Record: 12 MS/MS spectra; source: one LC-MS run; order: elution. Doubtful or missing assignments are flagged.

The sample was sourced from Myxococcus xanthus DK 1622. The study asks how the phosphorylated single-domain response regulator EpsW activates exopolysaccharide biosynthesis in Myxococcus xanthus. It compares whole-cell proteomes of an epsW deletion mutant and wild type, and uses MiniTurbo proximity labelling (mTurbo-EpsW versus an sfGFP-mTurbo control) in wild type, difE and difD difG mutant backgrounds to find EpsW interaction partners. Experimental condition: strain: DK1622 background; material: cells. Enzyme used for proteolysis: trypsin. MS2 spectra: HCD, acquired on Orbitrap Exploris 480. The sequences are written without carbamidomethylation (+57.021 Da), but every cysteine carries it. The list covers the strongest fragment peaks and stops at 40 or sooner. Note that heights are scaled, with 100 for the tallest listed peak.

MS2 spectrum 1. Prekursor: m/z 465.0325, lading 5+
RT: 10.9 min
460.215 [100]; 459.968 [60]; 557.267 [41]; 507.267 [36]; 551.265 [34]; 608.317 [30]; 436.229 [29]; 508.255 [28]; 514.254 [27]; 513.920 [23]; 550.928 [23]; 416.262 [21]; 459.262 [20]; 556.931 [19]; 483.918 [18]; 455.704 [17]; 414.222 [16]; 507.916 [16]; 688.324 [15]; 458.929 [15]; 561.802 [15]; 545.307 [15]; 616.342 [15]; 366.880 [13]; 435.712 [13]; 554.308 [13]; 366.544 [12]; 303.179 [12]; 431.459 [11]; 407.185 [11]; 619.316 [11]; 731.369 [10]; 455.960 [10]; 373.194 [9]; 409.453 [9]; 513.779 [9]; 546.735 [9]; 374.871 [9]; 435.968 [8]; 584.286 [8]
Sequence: TVRDESPSPDAATHEDGKPALK (60%)
Annotated peaks: 483.918: y14+++, 688.324: b6
Probably co-isolated: MRKPADKAQVDAELQR (4+), giving 303.179: y2, 416.262: y3, 545.307: y4, 616.342: y5, 731.369: y6

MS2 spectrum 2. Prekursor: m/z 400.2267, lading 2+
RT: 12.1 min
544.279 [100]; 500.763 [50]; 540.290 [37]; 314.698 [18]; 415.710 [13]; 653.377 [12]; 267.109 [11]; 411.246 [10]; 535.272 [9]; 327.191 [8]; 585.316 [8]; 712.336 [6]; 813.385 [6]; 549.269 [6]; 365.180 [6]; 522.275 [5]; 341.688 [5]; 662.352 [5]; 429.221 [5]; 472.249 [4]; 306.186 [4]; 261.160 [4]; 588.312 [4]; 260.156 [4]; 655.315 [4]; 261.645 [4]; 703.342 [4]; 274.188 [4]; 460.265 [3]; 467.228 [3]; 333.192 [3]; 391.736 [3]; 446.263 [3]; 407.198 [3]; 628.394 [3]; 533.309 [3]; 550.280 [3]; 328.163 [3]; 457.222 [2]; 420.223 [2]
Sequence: no confident match

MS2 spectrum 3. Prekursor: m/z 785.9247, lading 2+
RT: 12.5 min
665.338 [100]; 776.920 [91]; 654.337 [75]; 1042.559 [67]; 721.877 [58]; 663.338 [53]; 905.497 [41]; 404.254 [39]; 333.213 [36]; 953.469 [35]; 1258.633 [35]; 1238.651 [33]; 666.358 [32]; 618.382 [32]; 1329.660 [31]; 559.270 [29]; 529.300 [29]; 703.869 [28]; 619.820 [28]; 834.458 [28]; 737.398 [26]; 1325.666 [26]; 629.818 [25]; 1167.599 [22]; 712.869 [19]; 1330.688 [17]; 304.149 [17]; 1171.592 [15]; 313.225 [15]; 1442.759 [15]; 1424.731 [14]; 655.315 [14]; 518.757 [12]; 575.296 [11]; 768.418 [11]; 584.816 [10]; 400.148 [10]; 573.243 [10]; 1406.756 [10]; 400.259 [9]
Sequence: KLASEHATDTIASVK (99%)
Formula: C67H115N19O24 | Precursor mass error: -0.9 ppm | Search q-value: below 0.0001 | Protein match: Chaperone protein HscA homolog (hscA, Q1D2G2) | Position in protein: 72-86 | Residues whose order the peaks leave open: T8-D9, T10-I11
Annotated peaks: 313.225: b3, 333.213: y3, 400.259: b4, 404.254: y4, 518.757: b10-H2O++, 529.300: b5, 575.296: b11-H2O++, 618.382: y6, 619.820: b12++, 629.818: y12++, 654.337: b13-H2O++, 663.338: b13++, 665.338: y13++, 666.358: b6, 703.869: b14-H2O++, 712.869: b14++, 721.877: y14++, 737.398: b7, 776.920: precursor-H2O++, 834.458: y8, 905.497: y9, 953.469: b9, 1042.559: y10, 1167.599: b11, 1171.592: y11, 1238.651: b12, 1258.633: y12, 1325.666: b13, 1329.660: y13, 1424.731: b14, 1442.759: y14

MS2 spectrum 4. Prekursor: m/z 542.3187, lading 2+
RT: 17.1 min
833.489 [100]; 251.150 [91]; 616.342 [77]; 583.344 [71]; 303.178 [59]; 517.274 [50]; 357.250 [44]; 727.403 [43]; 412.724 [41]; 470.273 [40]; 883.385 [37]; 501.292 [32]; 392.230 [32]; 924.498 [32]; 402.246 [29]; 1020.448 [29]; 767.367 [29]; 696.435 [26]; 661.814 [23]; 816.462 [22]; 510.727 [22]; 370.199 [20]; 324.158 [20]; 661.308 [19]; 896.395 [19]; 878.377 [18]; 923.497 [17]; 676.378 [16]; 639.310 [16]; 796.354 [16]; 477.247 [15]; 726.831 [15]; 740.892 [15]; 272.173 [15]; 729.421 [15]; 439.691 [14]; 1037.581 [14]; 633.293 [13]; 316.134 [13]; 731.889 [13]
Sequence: HIHLPEPIK (99%)
Formula: C51H82N14O12 | Precursor mass error: -0.8 ppm | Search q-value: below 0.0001 | Protein match: Large ribosomal subunit protein bL9 (rplI, Q1D289) | Position in protein: 113-121 | Residues whose order the peaks leave open: H1-I2, P5-E6, I8-K9
Annotated peaks: 251.150: b2, 357.250: y3, 370.199: b3-H2O, 412.724: b7++, 477.247: HLPE internal, 501.292: b4, 583.344: y5, 696.435: y6, 816.462: y7-NH3, 833.489: y7
Probably co-isolated: GLMTTVHSYTNDQR (3+), giving 303.178: y2, 633.293: y5, 796.354: y6, 883.385: y7, 1020.448: y8

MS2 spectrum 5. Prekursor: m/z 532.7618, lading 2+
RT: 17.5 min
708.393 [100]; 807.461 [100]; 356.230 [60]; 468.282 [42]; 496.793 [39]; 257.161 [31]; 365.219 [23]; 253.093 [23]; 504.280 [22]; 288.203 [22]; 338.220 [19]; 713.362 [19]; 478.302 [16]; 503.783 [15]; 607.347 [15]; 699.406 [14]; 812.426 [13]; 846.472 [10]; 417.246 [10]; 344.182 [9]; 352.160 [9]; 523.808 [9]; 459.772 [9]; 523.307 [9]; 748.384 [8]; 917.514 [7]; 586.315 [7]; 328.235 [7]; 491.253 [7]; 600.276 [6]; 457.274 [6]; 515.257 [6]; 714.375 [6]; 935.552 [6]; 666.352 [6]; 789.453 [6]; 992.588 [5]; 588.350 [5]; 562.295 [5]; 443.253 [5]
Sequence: DHVIFYDR (90%)
Formula: C49H69N13O14 | Precursor mass error: +0.3 ppm | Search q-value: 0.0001 | Protein match: Uncharacterized AAA domain-containing protein ycf46 (MXAN_5695, Q1D0J0) | Position in protein: 72-79 | Residues whose order the peaks leave open: D1-H2, F5-R8
Annotated peaks: 253.093: b2, 352.160: b3, 600.276: y4, 713.362: y5, 812.426: y6
Probably co-isolated: AGKVTELFAK (2+), giving 257.161: b3, 356.230: b4, 365.219: y3, 457.274: b5, 478.302: y4, 586.315: b6, 607.347: y5, 699.406: b7, 708.393: y6, 807.461: y7, 846.472: b8, 935.552: y8

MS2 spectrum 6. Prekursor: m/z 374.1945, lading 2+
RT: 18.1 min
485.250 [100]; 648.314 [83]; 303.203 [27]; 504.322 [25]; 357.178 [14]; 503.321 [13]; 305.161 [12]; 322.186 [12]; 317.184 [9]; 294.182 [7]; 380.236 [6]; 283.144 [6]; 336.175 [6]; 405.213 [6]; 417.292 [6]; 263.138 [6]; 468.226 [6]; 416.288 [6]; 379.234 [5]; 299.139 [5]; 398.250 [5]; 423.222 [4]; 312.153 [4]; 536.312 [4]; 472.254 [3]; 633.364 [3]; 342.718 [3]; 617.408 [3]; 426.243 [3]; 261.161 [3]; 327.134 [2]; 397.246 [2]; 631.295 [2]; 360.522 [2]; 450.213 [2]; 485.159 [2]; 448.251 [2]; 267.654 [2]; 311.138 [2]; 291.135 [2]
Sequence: no reliable match

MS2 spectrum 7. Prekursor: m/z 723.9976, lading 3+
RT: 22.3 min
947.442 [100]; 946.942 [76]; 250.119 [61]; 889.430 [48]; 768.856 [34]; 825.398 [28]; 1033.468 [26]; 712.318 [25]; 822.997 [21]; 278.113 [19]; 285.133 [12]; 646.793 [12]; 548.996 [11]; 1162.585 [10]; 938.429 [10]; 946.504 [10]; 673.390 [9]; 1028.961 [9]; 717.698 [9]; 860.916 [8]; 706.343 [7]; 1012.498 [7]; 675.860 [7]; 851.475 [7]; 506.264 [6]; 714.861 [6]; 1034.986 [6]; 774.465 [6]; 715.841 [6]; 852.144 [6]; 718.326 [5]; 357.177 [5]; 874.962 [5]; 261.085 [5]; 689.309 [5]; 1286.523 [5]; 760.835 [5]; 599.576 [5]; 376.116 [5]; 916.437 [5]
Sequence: NYDGALLMTSHDREFMNR (90%)
Formula: C91H140N28O30S2 | Precursor mass error: -1.0 ppm | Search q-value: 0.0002 | Protein match: Probable ATP-binding protein YbiT (MXAN_0622, Q1DEN3) | Position in protein: 206-223 | Residues whose order the peaks leave open: N1-Y2, T9-R18
Annotated peaks: 250.119: a2, 261.085: b2-NH3, 278.113: b2, 357.177: DGAL internal, 376.116: b3-NH3, 646.793: y10++, 712.318: y11++, 718.326: precursor-NH3+++, 768.856: y12++, 825.398: y13++, 860.916: y14++, 889.430: y15++, 938.429: y16-NH3++, 946.942: y16++, 947.442: y16++ isotope

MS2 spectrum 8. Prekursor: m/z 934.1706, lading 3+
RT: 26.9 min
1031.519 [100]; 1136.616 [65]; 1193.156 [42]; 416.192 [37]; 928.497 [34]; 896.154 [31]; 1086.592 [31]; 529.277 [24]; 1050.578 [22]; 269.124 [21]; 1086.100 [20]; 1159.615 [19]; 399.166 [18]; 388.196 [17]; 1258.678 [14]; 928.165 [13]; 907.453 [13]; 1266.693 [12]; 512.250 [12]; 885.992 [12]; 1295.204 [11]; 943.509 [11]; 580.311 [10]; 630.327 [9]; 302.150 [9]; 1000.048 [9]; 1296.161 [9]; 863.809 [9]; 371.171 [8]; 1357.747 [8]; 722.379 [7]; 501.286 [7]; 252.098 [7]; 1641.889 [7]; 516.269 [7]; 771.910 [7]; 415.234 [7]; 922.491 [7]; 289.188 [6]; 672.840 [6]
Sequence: NPGFITATIDGKEVVVKPGTNMIEAAK (99%)
Formula: C124H206N32O39S | Precursor mass error: +2.1 ppm | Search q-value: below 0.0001 | Residues whose order the peaks leave open: G11-E13, P18-E24, A25-K27
Annotated peaks: 252.098: b3-NH3, 269.124: b3, 289.188: y3, 302.150: PGF internal, 388.196: a4, 399.166: b4-NH3, 415.234: PGFI internal, 416.192: b4, 501.286: a5, 512.250: b5-NH3, 516.269: y10++, 529.277: b5, 580.311: y11++, 630.327: b6, 672.840: b13++, 722.379: b14++, 771.910: b15++, 863.809: y25+++, 885.992: y17++, 896.154: y26+++, 928.165: precursor-H2O+++, 928.497: precursor-NH3+++, 943.509: y18++, 1000.048: y19++, 1031.519: y10, 1050.578: y20++, 1086.100: y21++, 1086.592: y21++ isotope, 1136.616: y22++, 1159.615: y11, 1193.156: y23++, 1258.678: y12, 1266.693: y24++, 1295.204: y25++, 1357.747: y13, 1641.889: b16

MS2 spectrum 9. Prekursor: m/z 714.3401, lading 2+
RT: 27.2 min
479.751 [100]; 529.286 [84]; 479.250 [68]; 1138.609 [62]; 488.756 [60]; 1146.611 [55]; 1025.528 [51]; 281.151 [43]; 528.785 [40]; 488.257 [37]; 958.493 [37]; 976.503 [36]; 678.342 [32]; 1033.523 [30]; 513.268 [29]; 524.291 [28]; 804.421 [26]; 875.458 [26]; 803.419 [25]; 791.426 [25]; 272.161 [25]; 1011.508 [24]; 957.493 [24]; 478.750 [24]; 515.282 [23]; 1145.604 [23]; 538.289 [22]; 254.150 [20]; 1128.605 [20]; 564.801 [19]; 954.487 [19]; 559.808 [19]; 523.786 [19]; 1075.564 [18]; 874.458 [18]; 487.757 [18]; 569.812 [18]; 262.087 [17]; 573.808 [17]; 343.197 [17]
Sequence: TDAEGYIWLM[+15.9949]GR (90%)
Formula: C63H94N16O20S | Precursor mass error: +7.4 ppm | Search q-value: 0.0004 | Protein match: Acetyl-coenzyme A synthetase (acsA, Q1D984) | Position in protein: 517-528 | Residues whose order the peaks leave open: T1-E4, W8-R12
Annotated peaks: 678.342: y5, 791.426: y6, 954.487: y7, 1011.508: y8

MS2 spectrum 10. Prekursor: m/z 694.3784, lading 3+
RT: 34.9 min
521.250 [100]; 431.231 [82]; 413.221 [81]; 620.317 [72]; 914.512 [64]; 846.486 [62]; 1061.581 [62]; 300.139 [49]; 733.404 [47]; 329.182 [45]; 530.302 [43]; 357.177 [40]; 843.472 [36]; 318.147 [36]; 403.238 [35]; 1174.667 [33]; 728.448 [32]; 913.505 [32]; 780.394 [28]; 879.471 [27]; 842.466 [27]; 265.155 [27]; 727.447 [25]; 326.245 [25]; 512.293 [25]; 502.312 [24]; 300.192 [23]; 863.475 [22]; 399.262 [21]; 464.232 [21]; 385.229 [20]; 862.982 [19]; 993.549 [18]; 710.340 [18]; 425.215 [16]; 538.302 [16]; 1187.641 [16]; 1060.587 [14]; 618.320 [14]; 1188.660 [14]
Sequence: DAGIPAQQINQVLLVGGMTR (90%)
Formula: C89H153N27O28S | Precursor mass error: +1.7 ppm | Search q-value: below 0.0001 | Protein match: Chaperone protein DnaK (dnaK, P95334) | Position in protein: 325-344 | Residues whose order the peaks leave open: D1-I4, P5-I9, N10-V12, G17-R20
Annotated peaks: 326.245: VLL internal, 329.182: a4, 357.177: b4, 425.215: PAQQ internal, 464.232: y4, 521.250: y5, 538.302: PAQQI internal, 620.317: y6, 733.404: y7, 846.486: y8, 862.982: y16++, 1187.641: y11

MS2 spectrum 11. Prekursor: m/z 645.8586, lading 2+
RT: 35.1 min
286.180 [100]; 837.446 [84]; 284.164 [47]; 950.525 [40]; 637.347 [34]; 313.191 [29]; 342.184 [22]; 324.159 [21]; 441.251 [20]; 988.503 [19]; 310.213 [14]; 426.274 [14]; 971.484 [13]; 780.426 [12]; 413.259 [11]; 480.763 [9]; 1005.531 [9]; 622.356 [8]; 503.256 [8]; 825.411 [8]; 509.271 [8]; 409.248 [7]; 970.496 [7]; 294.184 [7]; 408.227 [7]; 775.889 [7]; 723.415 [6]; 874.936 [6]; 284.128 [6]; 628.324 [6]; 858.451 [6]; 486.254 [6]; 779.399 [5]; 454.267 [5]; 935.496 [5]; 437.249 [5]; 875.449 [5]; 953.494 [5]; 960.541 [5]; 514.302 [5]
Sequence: no peptide assigned

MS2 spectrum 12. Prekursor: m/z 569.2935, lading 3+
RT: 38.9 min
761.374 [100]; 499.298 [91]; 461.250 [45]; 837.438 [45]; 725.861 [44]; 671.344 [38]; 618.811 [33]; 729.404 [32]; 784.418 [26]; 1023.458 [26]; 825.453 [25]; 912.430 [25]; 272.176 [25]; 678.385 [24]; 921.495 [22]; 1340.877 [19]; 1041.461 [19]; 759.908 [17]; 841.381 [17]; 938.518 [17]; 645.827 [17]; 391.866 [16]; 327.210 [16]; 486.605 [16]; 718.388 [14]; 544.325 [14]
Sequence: ALADVWEHLGDPVQR (99%)
Formula: C76H116N22O23 | Precursor mass error: +0.2 ppm | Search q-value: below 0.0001 | Protein match: Tetratricopeptide repeat protein (MXAN_3218, Q1D7F6) | Position in protein: 159-173 | Residues whose order the peaks leave open: A1-L2, D4-V5, W6-E7, G10-D11, P12-R15
Annotated peaks: 461.250: y8++, 499.298: y4, 618.811: y10++, 671.344: y6, 725.861: y12++, 761.374: y13++, 784.418: y7, 921.495: y8